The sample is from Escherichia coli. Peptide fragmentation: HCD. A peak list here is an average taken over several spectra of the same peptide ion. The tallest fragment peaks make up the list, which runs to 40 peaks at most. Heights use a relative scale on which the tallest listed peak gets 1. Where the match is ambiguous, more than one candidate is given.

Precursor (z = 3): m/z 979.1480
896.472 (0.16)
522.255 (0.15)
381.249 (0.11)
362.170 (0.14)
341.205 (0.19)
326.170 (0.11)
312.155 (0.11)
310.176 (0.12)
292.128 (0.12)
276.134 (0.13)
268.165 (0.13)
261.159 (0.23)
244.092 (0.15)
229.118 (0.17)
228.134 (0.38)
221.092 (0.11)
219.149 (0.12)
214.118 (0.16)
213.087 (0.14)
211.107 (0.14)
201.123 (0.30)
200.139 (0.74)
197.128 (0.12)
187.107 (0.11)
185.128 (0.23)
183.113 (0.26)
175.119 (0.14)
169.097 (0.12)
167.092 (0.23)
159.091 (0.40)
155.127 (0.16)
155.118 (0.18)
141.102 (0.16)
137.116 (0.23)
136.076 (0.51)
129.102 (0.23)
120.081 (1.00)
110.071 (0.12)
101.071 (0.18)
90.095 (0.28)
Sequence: NLTDYGAFVDLGGVDGLLH[+57.0215]ITDM[+57.0215]AWK
ID confidence: speculative, 25%
Other possibilities: NLTDYGAFVDLGGVDGLLHITD[+57.0215]M[+57.0215]AWK (speculative, 5%); NLTD[+57.0215]YGAFVDLGGVDGLLHITDM[+57.0215]AWK (speculative, 5%)
Positional isomers that this scan does not fully resolve.
Assigned peaks (best match):
110.07 Imm-H
120.08 Imm-F
129.10 y1-H2O
136.08 Imm-Y
159.09 Imm-W
200.14 a2
211.11 b2-NH3
214.12 int GGV
228.13 b2
276.13 int GAF
292.13 int YGA
312.16 b3-NH3
362.17 int FVD